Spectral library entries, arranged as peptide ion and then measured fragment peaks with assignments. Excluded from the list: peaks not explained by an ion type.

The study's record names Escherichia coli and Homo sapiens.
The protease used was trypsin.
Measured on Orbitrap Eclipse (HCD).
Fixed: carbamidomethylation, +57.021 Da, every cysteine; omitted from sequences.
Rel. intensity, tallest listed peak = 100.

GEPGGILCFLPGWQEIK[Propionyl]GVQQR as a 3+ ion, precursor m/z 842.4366
120.081 16 F immonium
159.092 23 W immonium
175.119 17 y1
303.178 11 y2
325.187 17 internal-PGGI
421.191 12 internal-LCF
431.236 25 y3
438.271 16 internal-PGGIL
469.220 19 internal-PGWQ
511.252 11 b6
587.326 100 y5
598.262 17 internal-PGWQE
624.335 9 b7
741.397 36 y12(2+)
771.447 62 y6
884.532 31 y7
931.436 11 b9
1013.572 40 y8
1044.518 30 b10
1141.630 24 y9
1481.785 22 y12
Conf.: 90%

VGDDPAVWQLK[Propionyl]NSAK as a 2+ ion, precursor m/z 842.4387
129.102 28 a2
147.113 10 y1
169.097 20 internal-PA
268.166 18 internal-PAV
272.124 9 b3
284.124 9 internal-DPA
387.151 26 b4
419.225 17 y4
555.241 28 b6
603.347 19 y5
649.367 20 y11(2+)
654.310 23 b7
716.431 28 y6
844.490 29 y7
1030.568 100 y8
1129.636 28 y9
1200.672 22 y10
1297.725 29 y11
Conf.: 90%